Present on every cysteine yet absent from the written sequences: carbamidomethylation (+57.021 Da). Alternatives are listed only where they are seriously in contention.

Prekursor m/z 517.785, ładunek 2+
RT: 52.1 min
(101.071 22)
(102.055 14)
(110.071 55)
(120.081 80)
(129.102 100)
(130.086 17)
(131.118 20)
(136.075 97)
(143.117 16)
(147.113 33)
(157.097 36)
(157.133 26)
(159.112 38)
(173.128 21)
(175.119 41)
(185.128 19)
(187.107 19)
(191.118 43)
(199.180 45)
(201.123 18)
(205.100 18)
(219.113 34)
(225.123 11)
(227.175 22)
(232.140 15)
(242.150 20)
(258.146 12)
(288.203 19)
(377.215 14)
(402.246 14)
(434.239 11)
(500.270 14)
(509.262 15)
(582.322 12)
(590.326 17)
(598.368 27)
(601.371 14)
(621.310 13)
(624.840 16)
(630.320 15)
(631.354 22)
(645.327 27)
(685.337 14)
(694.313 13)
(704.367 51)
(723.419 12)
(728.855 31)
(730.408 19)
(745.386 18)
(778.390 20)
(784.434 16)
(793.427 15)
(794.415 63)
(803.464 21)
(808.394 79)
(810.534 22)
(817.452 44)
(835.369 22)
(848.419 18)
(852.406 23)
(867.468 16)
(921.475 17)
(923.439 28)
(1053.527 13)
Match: ILYQDAVGR (near certain)
Modifications: none | Formula: C46H75N13O14 | Calculated mass: 1033.5556 Da | Intensity explained: 22% | Cleavages seen: 6 of 8 | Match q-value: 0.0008 | Stretches of unproven order: Q4-D5, A6-V7
Annotation:
(101.071 22) "immonium Q"
(102.055 14) "unassigned"
(110.071 55) "unassigned"
(120.081 80) "unassigned"
(129.102 100) "unassigned"
(130.086 17) "unassigned"
(131.118 20) "unassigned"
(136.075 97) "immonium Y"
(143.117 16) "unassigned"
(147.113 33) "unassigned"
(157.097 36) "unassigned"
(157.133 26) "unassigned"
(159.112 38) "unassigned"
(173.128 21) "unassigned"
(175.119 41) "y1"
(185.128 19) "unassigned"
(187.107 19) "unassigned"
(191.118 43) "unassigned"
(199.180 45) "a2"
(201.123 18) "unassigned"
(205.100 18) "unassigned"
(219.113 34) "unassigned"
(225.123 11) "unassigned"
(227.175 22) "b2"
(232.140 15) "y2"
(242.150 20) "unassigned"
(258.146 12) "unassigned"
(288.203 19) "unassigned"
(377.215 14) "unassigned"
(402.246 14) "y4"
(434.239 11) "unassigned"
(500.270 14) "unassigned"
(509.262 15) "unassigned"
(582.322 12) "unassigned"
(590.326 17) "unassigned"
(598.368 27) "unassigned"
(601.371 14) "unassigned"
(621.310 13) "unassigned"
(624.840 16) "unassigned"
(630.320 15) "unassigned"
(631.354 22) "unassigned"
(645.327 27) "y6"
(685.337 14) "unassigned"
(694.313 13) "unassigned"
(704.367 51) "unassigned"
(723.419 12) "unassigned"
(728.855 31) "unassigned"
(730.408 19) "unassigned"
(745.386 18) "unassigned"
(778.390 20) "unassigned"
(784.434 16) "unassigned"
(793.427 15) "unassigned"
(794.415 63) "unassigned"
(803.464 21) "unassigned"
(808.394 79) "y7"
(810.534 22) "unassigned"
(817.452 44) "unassigned"
(835.369 22) "unassigned"
(848.419 18) "unassigned"
(852.406 23) "unassigned"
(867.468 16) "unassigned"
(921.475 17) "y8"
(923.439 28) "unassigned"
(1053.527 13) "unassigned"

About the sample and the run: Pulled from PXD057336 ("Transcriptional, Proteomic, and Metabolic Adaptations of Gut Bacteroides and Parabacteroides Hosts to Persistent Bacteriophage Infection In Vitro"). The sample was digested using trypsin. Instrument: Orbitrap Exploris 480; fragmentation: HCD.